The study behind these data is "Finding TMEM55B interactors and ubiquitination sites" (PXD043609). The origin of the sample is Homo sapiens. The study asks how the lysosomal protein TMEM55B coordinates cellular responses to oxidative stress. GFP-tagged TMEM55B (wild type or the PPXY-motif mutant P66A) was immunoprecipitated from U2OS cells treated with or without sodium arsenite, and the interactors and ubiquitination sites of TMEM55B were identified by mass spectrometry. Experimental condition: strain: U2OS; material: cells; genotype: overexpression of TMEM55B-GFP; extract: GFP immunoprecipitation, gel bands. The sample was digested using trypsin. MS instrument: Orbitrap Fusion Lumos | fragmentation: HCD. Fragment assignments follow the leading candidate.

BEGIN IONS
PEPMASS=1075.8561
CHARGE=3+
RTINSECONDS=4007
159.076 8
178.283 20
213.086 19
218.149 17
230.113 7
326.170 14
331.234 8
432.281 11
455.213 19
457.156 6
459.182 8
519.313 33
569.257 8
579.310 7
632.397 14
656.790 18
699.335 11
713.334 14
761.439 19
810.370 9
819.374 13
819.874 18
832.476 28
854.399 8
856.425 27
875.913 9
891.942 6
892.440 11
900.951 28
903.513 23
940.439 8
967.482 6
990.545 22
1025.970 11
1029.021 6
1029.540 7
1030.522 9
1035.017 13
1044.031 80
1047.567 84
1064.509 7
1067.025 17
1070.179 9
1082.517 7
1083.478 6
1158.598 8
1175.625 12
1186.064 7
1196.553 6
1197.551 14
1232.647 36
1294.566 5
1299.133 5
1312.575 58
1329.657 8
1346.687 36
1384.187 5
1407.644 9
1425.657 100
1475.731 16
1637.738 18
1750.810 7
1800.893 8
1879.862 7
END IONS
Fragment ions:
1425.657 → b15
1047.567 → y11
1312.575 → b14
1232.647 → y13
1346.687 → y14
519.313 → y5
900.951 → y18++
832.476 → y8
856.425 → b10
903.513 → y9
990.545 → y10
213.086 → int PD
761.439 → y7
455.213 → int PDLE
1637.738 → b17
656.790 → b14++
819.874 → b17++ isotope
218.149 → y2
1475.731 → y15
713.334 → b15++
326.170 → int DLP
1197.551 → b13
632.397 → y6
819.374 → b17++
1175.625 → y12
1025.970 → b21++
892.440 → y18-NH3++
432.281 → y4
810.370 → b17-H2O++
1070.179 → precursor-NH3+++
875.913 → b18++
1407.644 → b15-H2O
459.182 → b6
940.439 → b19++
1158.598 → y12-NH3
1329.657 → y14-NH3
331.234 → y3
159.076 → b2
569.257 → int PDLEN
1800.893 → y18
1750.810 → b18
579.310 → y12-H2O++
1082.517 → b12
1879.862 → b19
230.113 → b3
1064.509 → b12-H2O
457.156 → int PEDD
891.942 → y18-H2O++
1294.566 → b14-H2O
1384.187 → y27++
1299.133 → y25++
First choice: TGAGGDGLARPEDDLPDLENGQGSAAEISTIAK
Conf.: secure
Competing matches: none found
Mods: none
Precursor error: +1.0 ppm
Intensity explained: 82%
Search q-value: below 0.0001
Source protein: Protein phosphatase 1 regulatory subunit 29 (ELFN2, Q5R3F8)
Order taken from the database: T1-G2, G4-D6, G7-L8, A9-R10, P11-E12, P16-D17, A32-K33